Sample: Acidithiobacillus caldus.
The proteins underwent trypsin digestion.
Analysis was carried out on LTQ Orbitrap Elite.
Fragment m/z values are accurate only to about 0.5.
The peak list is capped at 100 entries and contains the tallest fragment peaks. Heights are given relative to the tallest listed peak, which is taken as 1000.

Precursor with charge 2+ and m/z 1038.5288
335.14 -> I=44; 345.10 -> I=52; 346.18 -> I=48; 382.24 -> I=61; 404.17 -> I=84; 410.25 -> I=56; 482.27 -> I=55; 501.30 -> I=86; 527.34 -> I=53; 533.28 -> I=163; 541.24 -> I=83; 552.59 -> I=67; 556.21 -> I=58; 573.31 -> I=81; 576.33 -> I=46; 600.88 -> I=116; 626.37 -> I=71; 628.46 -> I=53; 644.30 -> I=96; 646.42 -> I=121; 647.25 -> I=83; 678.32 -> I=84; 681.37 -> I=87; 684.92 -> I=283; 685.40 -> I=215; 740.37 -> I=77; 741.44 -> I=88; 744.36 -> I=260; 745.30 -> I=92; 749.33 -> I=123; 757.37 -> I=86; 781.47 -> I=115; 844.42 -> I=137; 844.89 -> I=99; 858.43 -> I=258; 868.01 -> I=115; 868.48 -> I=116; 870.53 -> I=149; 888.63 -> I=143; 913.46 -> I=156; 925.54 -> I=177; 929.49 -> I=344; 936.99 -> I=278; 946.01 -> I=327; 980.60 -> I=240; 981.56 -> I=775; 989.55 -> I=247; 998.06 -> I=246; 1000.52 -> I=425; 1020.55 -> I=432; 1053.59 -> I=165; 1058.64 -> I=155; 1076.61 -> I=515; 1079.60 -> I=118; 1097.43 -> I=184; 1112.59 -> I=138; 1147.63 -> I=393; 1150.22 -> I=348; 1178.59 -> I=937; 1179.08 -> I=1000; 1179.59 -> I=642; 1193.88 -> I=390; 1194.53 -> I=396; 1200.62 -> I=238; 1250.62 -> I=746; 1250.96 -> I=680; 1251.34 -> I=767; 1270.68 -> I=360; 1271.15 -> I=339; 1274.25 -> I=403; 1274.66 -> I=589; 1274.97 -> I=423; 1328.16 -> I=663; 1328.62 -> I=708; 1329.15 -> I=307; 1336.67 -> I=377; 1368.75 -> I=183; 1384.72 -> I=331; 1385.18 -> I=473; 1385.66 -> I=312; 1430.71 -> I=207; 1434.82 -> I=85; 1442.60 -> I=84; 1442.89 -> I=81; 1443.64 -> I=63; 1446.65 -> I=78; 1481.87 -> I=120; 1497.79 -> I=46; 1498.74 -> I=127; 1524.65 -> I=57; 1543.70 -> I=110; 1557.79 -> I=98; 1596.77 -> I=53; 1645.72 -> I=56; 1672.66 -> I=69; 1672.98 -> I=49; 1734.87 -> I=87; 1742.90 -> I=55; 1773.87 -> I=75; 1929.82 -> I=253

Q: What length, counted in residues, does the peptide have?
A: Residues: 20.

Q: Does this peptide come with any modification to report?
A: Affirmative: carbamylation on the N-terminus.

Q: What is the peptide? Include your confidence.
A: (+43.01)-AAPAFDELAASTEILETGVK (fairly confident)

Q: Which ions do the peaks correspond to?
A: 404.17 = y4, 501.30 = b5, 533.28 = y5, 628.46 = y6-H2O, 646.42 = y6, 741.44 = y7-H2O, 858.43 = b8, 870.53 = y8-H2O, 888.63 = y8, 929.49 = b9, 946.01 = y18++, 981.56 = y19++, 989.55 = y9, 1000.52 = b10, 1058.64 = y10-H2O, 1076.61 = y10, 1147.63 = y11, 1200.62 = y12-H2O, 1430.71 = b14, 1442.89 = y14-H2O, 1543.70 = b15, 1557.79 = y15-H2O, 1672.66 = b16, 1773.87 = b17, 1929.82 = b19

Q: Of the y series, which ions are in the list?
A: y4, y5, y6, y8, y9, y10, y11, y18 and y19.

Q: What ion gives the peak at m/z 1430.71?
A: You are looking at b14 at m/z 1430.71, which corresponds to the first 14 residues (AAPAFDELAASTEI), charge 1+.

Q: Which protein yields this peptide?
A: ATP synthase subunit beta (atpD, A0A1E7YWP9), residues 119 to 138.